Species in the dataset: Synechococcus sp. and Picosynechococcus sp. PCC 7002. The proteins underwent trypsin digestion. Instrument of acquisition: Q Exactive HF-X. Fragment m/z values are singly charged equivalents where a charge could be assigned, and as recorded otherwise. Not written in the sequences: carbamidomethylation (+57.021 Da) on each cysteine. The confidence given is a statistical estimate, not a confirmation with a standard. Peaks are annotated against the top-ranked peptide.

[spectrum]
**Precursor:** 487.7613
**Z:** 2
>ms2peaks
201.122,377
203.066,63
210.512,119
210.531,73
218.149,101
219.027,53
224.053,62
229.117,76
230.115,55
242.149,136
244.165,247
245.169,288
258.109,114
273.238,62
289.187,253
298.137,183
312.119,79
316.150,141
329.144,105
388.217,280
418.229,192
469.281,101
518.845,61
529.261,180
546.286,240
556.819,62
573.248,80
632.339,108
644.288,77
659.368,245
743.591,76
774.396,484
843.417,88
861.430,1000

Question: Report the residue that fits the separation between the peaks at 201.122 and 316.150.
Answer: The match is aspartate (D): gap 115.028, residue mass 115.027.

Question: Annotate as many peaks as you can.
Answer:
ion	m/z
b(2)	201.122
SD internal	203.066
y(2)	218.149
DL internal	229.117
LQ internal	242.149
QE internal	258.109
y(3)	289.187
b(3)-H2O	298.137
b(3)	316.150
QEA internal	329.144
y(4)	418.229
y(5)-NH3	529.261
y(5)	546.286
y(6)	659.368
y(7)	774.396
y(8)-H2O	843.417
y(8)	861.430

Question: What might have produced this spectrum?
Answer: LSDLQEAAK
Chance of being right: 99%

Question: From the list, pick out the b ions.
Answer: b2 and b3.

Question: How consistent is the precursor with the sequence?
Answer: Taking 487.7613 as the calculated m/z, the error equals 0.0 ppm.

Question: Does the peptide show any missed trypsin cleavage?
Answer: Count: 0.